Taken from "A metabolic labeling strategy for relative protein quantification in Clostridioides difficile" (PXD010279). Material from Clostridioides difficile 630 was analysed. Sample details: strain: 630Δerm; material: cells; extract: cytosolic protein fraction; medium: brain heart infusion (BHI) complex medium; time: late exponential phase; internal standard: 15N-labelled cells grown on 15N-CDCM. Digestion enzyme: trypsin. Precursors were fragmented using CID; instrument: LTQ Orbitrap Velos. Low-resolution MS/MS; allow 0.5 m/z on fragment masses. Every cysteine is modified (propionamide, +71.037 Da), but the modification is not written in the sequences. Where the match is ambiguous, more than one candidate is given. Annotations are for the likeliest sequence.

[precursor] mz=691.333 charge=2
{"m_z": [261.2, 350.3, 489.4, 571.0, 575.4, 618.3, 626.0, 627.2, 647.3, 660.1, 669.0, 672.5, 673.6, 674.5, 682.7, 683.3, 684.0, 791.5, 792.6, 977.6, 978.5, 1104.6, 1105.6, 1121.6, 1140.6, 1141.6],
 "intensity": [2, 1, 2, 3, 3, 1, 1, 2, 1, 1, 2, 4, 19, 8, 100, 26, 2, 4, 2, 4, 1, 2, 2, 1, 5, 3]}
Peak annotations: 261.2 (y2), 571.0 (y10++), 575.4 (y5), 682.7 (p-H2O++), 791.5 (y7), 792.6 (y7 iso1), 977.6 (y9), 978.5 (y9 iso1), 1104.6 (b10-NH3), 1105.6 (b10-NH3 iso1), 1121.6 (b10), 1140.6 (y10), 1141.6 (y10 iso1)
Leading candidate: QLYGESEGKENK
How sure: 99%
Formula: C58H92N16O23 | Explained intensity: 66% | Bond coverage: 5 of 11 | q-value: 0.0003 | Precursor neutral mass: 1380.651 Da